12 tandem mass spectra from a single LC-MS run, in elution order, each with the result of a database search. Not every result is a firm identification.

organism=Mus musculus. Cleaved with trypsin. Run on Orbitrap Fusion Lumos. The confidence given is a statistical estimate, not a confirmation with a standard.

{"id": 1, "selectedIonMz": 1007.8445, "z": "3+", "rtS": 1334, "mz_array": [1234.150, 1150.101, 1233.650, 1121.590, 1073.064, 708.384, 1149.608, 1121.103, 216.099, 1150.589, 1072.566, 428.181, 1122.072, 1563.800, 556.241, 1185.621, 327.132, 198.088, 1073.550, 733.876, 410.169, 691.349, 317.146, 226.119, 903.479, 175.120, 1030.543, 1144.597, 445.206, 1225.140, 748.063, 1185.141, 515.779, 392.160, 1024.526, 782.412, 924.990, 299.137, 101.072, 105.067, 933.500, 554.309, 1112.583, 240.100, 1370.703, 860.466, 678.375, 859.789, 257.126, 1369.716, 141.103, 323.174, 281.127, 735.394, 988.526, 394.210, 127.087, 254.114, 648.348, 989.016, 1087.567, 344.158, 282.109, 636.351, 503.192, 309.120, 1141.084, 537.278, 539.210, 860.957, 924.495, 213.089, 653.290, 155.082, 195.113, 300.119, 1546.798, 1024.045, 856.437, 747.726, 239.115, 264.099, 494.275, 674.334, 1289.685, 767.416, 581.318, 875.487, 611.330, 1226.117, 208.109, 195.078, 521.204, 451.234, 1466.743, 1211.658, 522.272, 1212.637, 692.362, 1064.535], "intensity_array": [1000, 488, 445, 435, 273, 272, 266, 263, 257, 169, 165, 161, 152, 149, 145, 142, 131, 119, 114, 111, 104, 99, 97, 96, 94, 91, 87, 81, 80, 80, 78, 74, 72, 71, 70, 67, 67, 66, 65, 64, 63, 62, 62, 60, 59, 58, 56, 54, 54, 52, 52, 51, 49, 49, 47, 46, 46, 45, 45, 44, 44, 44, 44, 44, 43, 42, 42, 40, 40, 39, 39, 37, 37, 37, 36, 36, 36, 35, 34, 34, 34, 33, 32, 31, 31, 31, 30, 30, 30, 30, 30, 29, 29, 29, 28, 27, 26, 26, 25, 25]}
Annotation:
175.120	y1 +R
554.309	y5
611.330	y6 +G
708.384	y7 +P
933.500	y9 +PQ
1030.543	y10 +P
515.779	y10++
1087.567	y11 +G
1144.597	y12 +G
1369.716	y14 +PQ
1466.743	y15 +P
733.876	y15++
1563.800	y16 +P
782.412	y16++
860.466	y17++ +R
924.495	y18++ +Q
988.526	y19++ +Q
1024.045	y20++ +A
1072.566	y21++ +P
1121.103	y22++ +P
1149.608	y23++ +G
1185.141	y24++ +A
1233.650	y25++ +P
317.146	b3 +QTS
428.181	b4 +Q(-nh3)
556.241	b5 +Q
653.290	b6 +P
537.278	y5-NH3
691.349	y7-NH3
1546.798	y16-NH3
1112.583	y22-NH3++
1141.084	y23-NH3++
1225.140	y25-NH3++
213.089	b2-NH3
299.137	b3-H2O
300.119	b3-NH3
410.169	b4-H2O
539.210	b5-NH3
1226.117	b25-NH3++
101.072	a1
226.119	PAG internal
309.120	SQ(-nh3)Q-H2O internal
323.174	PPQ internal
327.132	SQ(-nh3)Q internal
394.210	PPAQ internal
522.272	PPAQQ internal
581.318	PAQQR internal
678.375	PPAQQR internal
924.990	y18++ iso1
1073.064	y21++ iso1
1150.101	y23++ iso1
1234.150	y25++ iso1
Best candidate: QTSQ(-nh3)QPAGPPAQQRPPPQGGPPQPGPGPQR (confidence 30%); or Q(-nh3)TSQQPAGPPAQQRPPPQGGPPQPGPGPQR (confidence 25%); or QTSQQ(-nh3)PAGPPAQQRPPPQGGPPQPGPGPQR (confidence 20%)
The fragments leave the site open.
Precursor neutral mass: 3020.512 Da

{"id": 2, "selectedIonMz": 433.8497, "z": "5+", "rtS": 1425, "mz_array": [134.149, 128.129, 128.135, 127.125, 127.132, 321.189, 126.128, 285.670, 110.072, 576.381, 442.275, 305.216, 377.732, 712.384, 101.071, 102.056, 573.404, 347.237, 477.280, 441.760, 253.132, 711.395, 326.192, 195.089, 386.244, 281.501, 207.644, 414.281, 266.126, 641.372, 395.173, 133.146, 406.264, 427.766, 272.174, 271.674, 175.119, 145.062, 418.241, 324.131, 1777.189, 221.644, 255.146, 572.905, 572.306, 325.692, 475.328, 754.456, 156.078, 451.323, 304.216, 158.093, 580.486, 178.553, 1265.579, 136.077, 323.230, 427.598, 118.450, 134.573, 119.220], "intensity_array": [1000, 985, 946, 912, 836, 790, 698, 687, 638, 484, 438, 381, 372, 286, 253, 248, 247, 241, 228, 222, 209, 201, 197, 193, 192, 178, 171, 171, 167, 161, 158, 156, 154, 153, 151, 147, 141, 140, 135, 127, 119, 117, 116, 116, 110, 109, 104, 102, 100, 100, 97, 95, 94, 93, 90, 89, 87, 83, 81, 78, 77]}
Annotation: none
Best candidate: none found
Precursor neutral mass: 2164.212 Da

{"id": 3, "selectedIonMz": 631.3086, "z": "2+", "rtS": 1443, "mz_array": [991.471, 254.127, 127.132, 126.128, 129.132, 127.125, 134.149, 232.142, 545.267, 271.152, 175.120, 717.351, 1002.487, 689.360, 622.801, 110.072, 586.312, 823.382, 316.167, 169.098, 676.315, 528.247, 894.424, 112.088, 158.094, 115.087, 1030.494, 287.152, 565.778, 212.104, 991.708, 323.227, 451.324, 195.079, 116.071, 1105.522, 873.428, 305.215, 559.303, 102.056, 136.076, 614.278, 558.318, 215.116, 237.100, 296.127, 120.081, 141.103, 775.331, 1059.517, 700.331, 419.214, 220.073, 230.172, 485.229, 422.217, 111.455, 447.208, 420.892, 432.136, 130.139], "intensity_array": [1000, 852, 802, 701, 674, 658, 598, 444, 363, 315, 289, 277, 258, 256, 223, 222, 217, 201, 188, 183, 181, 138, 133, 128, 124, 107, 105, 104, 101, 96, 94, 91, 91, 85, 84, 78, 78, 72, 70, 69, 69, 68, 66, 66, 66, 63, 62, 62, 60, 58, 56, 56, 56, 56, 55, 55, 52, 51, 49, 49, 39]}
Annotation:
175.120	y1 +R
232.142	y2 +G
545.267	y5 +PSE
676.315	y6 +M
823.382	y7 +F
894.424	y8 +A
991.471	y9 +P
271.152	b2 +NR
586.312	b5 +PAF
717.351	b6 +M
1030.494	b9 +PSE
158.094	y1-NH3
215.116	y2-NH3
528.247	y5-NH3
565.778	y10-NH3++
254.127	b2-NH3
422.217	b4-NH3
700.331	b6-NH3
558.318	a5
689.360	a6
1002.487	a9
622.801	precursor-NH3++
141.103	PA-CO internal
169.098	PA internal
316.167	PAF internal
447.208	PAFM internal
102.056	E immonium
112.088	R-NH3 immonium
120.081	F immonium
Best candidate: NRPAFMPSEGR (confidence 99%)
Calculated mass: 1260.6033 Da
Error: -0.5 ppm
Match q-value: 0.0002
Precursor neutral mass: 1260.603 Da

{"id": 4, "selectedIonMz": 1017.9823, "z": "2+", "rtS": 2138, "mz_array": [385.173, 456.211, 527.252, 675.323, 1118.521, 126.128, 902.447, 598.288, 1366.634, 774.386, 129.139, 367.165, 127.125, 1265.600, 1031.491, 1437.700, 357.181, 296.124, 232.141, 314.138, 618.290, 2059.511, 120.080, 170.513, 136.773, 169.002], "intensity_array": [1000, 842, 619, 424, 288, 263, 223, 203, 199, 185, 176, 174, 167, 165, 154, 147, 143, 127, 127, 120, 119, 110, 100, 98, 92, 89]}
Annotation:
232.141	y2 +GR
618.290	y8
675.323	y9 +G
774.386	y10 +V
902.447	y11 +Q
1031.491	y12 +E
1118.521	y13 +S
1265.600	y14 +F
1366.634	y15 +T
1437.700	y16 +A
314.138	b3 +Q(-nh3)TT
385.173	b4 +A
456.211	b5 +A
527.252	b6 +A
598.288	b7 +A
296.124	b3-H2O
367.165	b4-H2O
357.181	a4
120.080	F immonium
Best candidate: Q(-nh3)TTAAAAATFSEQVGGGSGGAGR (confidence 70%)
Precursor neutral mass: 2033.950 Da

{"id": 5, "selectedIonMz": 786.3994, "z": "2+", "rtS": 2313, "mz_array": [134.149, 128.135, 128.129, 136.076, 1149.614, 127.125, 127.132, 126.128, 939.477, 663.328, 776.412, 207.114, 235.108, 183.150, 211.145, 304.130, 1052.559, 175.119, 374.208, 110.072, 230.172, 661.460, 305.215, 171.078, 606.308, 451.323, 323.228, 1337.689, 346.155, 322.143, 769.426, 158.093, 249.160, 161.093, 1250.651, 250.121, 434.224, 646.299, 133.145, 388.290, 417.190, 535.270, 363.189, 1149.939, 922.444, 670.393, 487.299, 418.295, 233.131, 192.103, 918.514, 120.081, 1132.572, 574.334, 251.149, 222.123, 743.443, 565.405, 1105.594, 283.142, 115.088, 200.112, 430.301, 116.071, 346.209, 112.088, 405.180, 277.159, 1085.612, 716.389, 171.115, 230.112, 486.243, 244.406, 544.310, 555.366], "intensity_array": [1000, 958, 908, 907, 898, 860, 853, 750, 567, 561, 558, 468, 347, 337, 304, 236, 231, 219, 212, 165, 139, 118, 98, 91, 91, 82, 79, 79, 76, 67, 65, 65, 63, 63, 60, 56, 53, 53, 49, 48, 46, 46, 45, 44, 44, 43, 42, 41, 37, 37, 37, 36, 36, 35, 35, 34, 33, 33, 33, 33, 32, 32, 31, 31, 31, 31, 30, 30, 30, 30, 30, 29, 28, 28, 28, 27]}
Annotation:
175.119	y1 +R
434.224	y4 +AGM
535.270	y5 +T
606.308	y6 +A
663.328	y7 +G
776.412	y8 +L
939.477	y9 +Y
1052.559	y10 +L
1149.614	y11 +P
1250.651	y12 +T
1337.689	y13 +S
235.108	b2 +YA
322.143	b3 +S
158.093	y1-NH3
346.155	y3-NH3
417.190	y4-NH3
646.299	y7-NH3
922.444	y9-NH3
1132.572	y11-NH3
304.130	b3-H2O
405.180	b4-H2O
207.114	a2
171.115	LG internal
183.150	PL-CO internal
211.145	PL internal
230.112	GAT internal
374.208	PLY internal
112.088	R-NH3 immonium
136.076	Y immonium
Best candidate: YASTPLYLGATAGMR (confidence 99%)
Calculated mass: 1570.7814 Da
Error: +1.8 ppm
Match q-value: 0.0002
Taxon: Mus musculus
Precursor neutral mass: 1570.784 Da

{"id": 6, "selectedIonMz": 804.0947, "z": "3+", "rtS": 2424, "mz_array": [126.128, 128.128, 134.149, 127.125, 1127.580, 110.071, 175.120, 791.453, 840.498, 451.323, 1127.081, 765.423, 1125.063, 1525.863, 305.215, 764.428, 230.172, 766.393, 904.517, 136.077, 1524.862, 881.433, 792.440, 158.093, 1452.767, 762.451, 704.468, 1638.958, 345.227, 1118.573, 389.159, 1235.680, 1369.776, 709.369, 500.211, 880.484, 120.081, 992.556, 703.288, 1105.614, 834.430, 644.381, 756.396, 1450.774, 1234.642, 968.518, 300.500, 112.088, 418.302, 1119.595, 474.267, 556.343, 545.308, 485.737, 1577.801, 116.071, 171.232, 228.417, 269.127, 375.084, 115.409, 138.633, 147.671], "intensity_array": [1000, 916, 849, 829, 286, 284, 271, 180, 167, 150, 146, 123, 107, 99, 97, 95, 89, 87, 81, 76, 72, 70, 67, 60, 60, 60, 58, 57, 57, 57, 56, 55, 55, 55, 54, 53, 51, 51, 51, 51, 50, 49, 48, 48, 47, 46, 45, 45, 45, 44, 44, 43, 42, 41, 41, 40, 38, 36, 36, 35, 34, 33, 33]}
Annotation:
175.120	y1 +R
345.227	y3 +IG
474.267	y4 +E
545.308	y5 +A
992.556	y19++
1127.081	y22++ +PDG
968.518	b19++
158.093	y1-NH3
840.498	y8-H2O
791.453	y14-NH3++
1118.573	y22-NH3++
112.088	R-NH3 immonium
136.077	Y immonium
1127.580	y22++ iso1
Best candidate: RPDGGGGDVPARPRYSLLAEIGR with an M+1 precursor (confidence 75%)
Precursor neutral mass: 2409.262 Da (M+1 peak)

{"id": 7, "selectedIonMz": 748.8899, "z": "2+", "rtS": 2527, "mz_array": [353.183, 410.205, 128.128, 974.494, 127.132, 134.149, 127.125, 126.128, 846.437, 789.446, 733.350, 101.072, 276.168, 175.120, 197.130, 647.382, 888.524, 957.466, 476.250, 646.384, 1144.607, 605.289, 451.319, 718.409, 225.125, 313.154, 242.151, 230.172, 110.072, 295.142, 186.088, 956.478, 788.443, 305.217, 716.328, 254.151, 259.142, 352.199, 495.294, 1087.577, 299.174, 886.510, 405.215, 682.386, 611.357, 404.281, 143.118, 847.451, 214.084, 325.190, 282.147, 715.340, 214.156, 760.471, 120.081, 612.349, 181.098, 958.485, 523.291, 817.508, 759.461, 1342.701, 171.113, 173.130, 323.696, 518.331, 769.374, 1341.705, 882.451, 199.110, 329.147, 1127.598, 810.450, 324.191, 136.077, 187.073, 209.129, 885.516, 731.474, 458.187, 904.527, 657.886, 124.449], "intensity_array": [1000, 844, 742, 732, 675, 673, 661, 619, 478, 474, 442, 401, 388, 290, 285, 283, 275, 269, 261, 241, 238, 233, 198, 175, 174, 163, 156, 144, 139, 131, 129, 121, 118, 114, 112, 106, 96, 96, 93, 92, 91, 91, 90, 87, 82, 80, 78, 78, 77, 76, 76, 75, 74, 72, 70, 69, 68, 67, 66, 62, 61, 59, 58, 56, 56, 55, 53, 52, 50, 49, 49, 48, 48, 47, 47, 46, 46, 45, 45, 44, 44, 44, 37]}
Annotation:
175.120	y1 +R
276.168	y2 +T
405.215	y3 +E
476.250	y4 +A
605.289	y5 +E
733.350	y6 +Q
846.437	y7 +I
974.494	y8 +Q
1087.577	y9 +I
1144.607	y10 +G
242.151	b2 +QL
353.183	b3 +Q(-nh3)
410.205	b4 +G
523.291	b5 +I
259.142	y2-NH3
715.340	y6-H2O
716.328	y6-NH3
956.478	y8-H2O
957.466	y8-NH3
225.125	b2-NH3
101.072	a1
214.156	a2
325.190	a3
495.294	a5
143.118	GI-CO internal
171.113	GI internal
282.147	LQ(-nh3)G internal
299.174	GIQ internal
329.147	QEA internal
Best candidate: QLQ(-nh3)GIQIQEAETR (confidence 65%); or Q(-nh3)LQGIQIQEAETR (confidence 5%)
The fragments leave the site open.
Precursor neutral mass: 1495.765 Da

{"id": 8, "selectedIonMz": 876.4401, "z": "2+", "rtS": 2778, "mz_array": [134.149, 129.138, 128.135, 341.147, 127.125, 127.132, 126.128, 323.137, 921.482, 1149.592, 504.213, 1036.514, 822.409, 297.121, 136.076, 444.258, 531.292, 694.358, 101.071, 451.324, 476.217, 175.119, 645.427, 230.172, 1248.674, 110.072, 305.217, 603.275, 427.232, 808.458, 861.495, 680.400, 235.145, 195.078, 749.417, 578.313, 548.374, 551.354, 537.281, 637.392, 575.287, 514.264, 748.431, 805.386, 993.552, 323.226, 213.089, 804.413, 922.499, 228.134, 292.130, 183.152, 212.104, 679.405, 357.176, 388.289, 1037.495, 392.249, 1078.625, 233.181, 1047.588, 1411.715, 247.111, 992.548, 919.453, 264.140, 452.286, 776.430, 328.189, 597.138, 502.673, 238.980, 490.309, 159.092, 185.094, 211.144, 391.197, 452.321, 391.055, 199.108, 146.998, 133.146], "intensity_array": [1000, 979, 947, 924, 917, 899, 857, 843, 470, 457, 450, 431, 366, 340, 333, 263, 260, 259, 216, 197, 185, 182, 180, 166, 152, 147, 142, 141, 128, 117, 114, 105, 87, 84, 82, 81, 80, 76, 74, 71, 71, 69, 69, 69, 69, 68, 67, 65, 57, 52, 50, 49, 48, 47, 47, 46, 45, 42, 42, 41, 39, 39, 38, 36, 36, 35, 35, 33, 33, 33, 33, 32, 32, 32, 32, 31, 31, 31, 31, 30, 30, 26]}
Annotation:
175.119	y1 +R
444.258	y4 +PTA
531.292	y5 +S
694.358	y6 +Y
822.409	y7 +Q
921.482	y8 +V
1036.514	y9 +D
1149.592	y10 +L
575.287	y10++
1248.674	y11 +V
1411.715	y12 +Y
213.089	b2 +Q(-nh3)T
341.147	b3 +Q
504.213	b4 +Y
603.275	b5 +V
427.232	y4-NH3
514.264	y5-NH3
804.413	y7-H2O
805.386	y7-NH3
195.078	b2-H2O
323.137	b3-H2O
185.094	a2
476.217	a4
328.189	VLD internal
357.176	SPTA internal
391.197	QYV internal
101.071	Q immonium
136.076	Y immonium
Best candidate: Q(-nh3)TQYVLDVQYSPTAR (confidence 50%); or QTQ(-nh3)YVLDVQYSPTAR (confidence 25%)
The fragments leave the site open.
Precursor neutral mass: 1750.866 Da

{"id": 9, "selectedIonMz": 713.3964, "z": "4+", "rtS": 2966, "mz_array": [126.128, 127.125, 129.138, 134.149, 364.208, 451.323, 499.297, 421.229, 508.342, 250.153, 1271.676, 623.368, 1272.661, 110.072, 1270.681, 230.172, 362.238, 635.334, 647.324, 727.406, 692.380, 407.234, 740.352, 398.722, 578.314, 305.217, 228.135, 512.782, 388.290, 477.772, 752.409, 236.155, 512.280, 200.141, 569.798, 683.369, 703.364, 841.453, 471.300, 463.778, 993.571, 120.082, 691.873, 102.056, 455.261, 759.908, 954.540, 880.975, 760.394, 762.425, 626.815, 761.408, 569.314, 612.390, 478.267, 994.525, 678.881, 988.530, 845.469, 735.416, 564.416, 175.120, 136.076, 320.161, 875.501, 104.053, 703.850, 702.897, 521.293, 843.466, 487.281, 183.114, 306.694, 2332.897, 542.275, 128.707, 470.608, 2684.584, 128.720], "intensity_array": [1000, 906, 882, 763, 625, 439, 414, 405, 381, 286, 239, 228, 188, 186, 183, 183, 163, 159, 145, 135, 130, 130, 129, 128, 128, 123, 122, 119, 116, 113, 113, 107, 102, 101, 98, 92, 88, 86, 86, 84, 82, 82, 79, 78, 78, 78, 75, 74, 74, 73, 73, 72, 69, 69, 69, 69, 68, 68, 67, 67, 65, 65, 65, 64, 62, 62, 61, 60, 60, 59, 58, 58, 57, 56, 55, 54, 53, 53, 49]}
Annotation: none
Best candidate: no peptide assigned
Precursor neutral mass: 2849.556 Da

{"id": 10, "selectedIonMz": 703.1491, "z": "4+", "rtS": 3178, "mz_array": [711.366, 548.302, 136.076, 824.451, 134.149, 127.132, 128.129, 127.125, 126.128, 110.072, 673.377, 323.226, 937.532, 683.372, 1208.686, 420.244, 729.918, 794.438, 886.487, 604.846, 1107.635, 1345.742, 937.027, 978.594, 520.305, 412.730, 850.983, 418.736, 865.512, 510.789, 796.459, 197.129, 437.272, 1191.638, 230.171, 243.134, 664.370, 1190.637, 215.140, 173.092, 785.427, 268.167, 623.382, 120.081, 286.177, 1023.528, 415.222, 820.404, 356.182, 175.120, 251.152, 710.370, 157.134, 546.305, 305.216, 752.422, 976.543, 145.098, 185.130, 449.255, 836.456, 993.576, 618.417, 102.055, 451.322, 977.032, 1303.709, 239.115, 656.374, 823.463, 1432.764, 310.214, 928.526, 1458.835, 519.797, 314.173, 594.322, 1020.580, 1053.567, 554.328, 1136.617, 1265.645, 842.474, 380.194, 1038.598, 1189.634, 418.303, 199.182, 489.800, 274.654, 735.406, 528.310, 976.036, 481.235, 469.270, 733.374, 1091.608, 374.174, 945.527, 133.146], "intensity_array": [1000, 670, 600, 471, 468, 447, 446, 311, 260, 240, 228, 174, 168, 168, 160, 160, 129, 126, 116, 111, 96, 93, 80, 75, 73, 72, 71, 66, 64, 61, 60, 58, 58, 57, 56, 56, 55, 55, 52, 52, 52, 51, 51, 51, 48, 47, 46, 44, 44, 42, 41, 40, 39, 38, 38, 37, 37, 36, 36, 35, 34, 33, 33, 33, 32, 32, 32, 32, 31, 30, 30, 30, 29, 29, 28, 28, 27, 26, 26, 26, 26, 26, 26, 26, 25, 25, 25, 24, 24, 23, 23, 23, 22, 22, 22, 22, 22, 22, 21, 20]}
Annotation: none
Best candidate: no peptide assigned
Precursor neutral mass: 2808.567 Da

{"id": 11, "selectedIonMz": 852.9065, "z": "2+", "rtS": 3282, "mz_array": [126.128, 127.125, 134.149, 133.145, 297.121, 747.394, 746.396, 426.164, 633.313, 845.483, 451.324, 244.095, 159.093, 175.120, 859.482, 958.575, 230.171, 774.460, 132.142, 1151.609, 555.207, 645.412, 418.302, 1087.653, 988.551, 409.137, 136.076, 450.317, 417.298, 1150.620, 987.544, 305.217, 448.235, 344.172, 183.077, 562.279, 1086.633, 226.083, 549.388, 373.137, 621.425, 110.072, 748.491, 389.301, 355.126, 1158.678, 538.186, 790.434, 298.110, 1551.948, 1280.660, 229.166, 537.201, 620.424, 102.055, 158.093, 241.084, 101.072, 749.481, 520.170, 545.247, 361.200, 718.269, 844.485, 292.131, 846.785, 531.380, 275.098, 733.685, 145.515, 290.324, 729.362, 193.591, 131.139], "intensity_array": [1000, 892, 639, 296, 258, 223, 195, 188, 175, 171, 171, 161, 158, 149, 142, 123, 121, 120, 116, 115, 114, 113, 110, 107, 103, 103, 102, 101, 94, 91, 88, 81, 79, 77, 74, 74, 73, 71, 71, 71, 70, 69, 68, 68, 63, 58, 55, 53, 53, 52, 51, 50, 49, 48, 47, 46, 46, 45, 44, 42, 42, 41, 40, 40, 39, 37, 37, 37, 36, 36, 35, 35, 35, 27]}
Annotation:
175.120	y1 +R
361.200	y2 +W
448.235	y3 +S
562.279	y4 +N
633.313	y5 +A
746.396	y6 +L
859.482	y7 +I
987.544	y8 +Q
183.077	b2 +Q(-nh3)A
297.121	b3 +N
426.164	b4 +E
555.207	b5 +E
718.269	b6 +Y
158.093	y1-NH3
344.172	y2-NH3
545.247	y4-NH3
409.137	b4-NH3
537.201	b5-H2O
538.186	b5-NH3
355.126	NEE-H2O internal
373.137	NEE internal
101.072	Q immonium
102.055	E immonium
136.076	Y immonium
159.093	W immonium
988.551	y8 iso1
Best candidate: Q(-nh3)ANEEYQILANSWR (confidence 60%); or QAN(-nh3)EEYQILANSWR (confidence 10%)
The fragments leave the site open.
Precursor neutral mass: 1703.798 Da

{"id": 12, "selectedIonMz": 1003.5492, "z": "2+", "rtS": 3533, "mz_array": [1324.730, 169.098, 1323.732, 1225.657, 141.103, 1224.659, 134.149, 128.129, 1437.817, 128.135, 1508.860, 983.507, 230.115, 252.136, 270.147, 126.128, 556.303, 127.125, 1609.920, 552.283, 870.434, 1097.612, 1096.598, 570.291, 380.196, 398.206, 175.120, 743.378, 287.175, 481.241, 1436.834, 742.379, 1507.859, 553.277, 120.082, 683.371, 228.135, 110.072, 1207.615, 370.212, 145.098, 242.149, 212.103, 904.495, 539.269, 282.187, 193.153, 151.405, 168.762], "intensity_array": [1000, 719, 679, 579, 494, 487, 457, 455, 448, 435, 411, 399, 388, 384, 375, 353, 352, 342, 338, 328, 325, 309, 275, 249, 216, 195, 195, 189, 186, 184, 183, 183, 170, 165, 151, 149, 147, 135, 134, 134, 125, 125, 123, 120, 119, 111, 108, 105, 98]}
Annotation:
175.120	y1 +R
556.303	y4 +HML
742.379	y6 +GE
870.434	y7 +Q
983.507	y8 +L
1096.598	y9 +L
1224.659	y10 +Q
1323.732	y11 +V
1436.834	y12 +I
1507.859	y13 +A
169.098	b2 +PA
270.147	b3 +T
398.206	b4 +Q
570.291	b6 +TA
683.371	b7 +I
539.269	y4-NH3
1207.615	y10-NH3
252.136	b3-H2O
380.196	b4-H2O
481.241	b5-H2O
552.283	b6-H2O
141.103	a2
242.149	a3
370.212	a4
212.103	TQ-H2O internal
228.135	VQ internal
230.115	TQ internal
110.072	H immonium
1225.657	y10 iso1
1324.730	y11 iso1
Best candidate: PATQTAIVQLLQGEHMLR (confidence 99%)
Calculated mass: 2005.0779 Da
Error: +3.0 ppm
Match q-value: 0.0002
Taxon: Mus musculus
Precursor neutral mass: 2005.084 Da